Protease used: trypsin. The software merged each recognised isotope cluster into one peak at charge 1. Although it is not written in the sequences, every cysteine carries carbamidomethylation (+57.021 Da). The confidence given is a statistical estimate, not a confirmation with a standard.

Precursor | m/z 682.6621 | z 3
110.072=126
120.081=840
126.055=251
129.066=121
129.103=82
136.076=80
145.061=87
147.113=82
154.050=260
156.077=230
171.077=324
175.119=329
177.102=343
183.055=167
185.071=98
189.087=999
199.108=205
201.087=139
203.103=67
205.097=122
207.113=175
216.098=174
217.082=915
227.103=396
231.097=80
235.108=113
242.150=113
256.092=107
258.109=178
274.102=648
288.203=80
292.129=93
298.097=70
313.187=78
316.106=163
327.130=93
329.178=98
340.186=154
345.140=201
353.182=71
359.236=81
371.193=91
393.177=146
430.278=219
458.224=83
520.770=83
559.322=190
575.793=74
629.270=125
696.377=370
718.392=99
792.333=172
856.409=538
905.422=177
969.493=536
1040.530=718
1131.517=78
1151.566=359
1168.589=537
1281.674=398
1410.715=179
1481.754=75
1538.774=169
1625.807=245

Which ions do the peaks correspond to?
y1 +R: 175.119
y2 +L: 288.203
y3 +A: 359.236
y4 +A: 430.278
y5 +E: 559.322
y6 +H: 696.377
y7 +C: 856.409
y8 +L: 969.493
y9 +A: 1040.530
y9 2+: 520.770
y10 +Q: 1168.589
y11 +L: 1281.674
y12 +E: 1410.715
y13 +A: 1481.754
y14 +G: 1538.774
y15 +S: 1625.807
b2 +SE: 217.082
b3 +G: 274.102
y10-NH3: 1151.566
y10-H2O 2+: 575.793
b3-H2O: 256.092
a2: 189.087
int. GA: 129.066
int. SG: 145.061
int. GF-CO: 177.102
int. AE: 201.087
int. GF: 205.097
int. FS-CO: 207.113
int. SGA: 216.098
int. FS: 235.108
int. LQ: 242.150
int. GAE: 258.109
int. GFS: 292.129
int. CH: 298.097
int. LQA: 313.187
int. SGAE: 345.140
int. ELQ-H2O: 353.182
int. ELQ: 371.193
imm(H): 110.072
imm(F): 120.081

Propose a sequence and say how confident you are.
SEGFSGAELQALCHEAALR [near certain, 99%]